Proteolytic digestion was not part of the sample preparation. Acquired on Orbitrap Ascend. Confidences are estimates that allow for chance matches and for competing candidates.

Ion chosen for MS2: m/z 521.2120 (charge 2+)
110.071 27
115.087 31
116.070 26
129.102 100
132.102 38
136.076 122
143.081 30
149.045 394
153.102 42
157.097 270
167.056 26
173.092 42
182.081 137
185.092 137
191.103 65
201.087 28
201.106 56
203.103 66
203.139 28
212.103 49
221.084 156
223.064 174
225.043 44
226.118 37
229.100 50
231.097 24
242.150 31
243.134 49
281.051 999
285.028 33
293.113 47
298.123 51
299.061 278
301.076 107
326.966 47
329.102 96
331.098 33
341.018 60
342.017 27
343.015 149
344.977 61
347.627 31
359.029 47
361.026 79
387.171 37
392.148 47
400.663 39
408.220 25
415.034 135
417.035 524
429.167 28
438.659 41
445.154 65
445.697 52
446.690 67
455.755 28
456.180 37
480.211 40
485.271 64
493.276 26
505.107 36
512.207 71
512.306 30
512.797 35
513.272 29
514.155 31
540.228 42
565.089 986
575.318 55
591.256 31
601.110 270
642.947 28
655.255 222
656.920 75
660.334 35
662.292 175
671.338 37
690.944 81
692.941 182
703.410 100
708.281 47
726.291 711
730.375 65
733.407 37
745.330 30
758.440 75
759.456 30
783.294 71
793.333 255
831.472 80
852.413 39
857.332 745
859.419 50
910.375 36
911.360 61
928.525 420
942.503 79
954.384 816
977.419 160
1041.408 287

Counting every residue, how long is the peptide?
Residue count: 9.

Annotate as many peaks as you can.
y(8) 954.384 | y(7) 857.332 | y(6) 726.291 | a(2) 157.097 | y(7)-CH4SO 793.333 | y(5) 655.255 | y(6)-CH4SO 662.292 | b(2) 185.092 | precursor-H2O²⁺ 512.207 | b(8)²⁺ 446.690 | b(3)-H2O 298.123 | y(6)-H2O 708.281 | y(4) 540.228 | b(4) 387.171 | y(5)-CH4SO 591.256 | b(7) 745.330 | y(7)²⁺ 429.167

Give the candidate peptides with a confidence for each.
#1 SPMADRSM[Oxidation]M [95%]

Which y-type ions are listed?
y4, y5, y6, y7 and y8.